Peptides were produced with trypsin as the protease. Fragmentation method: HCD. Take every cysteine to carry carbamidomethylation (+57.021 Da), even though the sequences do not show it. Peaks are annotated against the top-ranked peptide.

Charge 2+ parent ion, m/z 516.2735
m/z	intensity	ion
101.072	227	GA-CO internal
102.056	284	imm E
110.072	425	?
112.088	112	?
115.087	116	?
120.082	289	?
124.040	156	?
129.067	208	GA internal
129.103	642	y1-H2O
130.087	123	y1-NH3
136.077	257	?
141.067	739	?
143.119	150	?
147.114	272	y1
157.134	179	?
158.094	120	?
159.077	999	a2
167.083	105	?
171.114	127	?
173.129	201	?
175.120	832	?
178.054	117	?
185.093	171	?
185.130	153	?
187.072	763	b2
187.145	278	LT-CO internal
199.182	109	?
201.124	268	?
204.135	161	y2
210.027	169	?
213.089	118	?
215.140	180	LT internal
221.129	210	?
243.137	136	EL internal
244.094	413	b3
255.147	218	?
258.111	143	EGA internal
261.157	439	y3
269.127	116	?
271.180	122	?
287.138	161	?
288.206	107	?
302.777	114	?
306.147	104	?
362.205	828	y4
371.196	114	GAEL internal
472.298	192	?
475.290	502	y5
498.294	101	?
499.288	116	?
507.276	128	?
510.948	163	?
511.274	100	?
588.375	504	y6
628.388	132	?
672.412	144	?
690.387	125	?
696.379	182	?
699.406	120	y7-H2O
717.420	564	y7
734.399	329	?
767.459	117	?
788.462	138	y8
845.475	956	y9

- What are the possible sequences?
  GEGAELLTGGK (very strong, 99%)

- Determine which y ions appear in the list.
  y1, y2, y3, y4, y5, y6, y7, y8 and y9.

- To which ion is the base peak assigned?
  The ion observed at m/z 159.077 is a2. It represents the first 2 residues (GE), charge 1+, minus CO.

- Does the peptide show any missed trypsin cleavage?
  None were missed.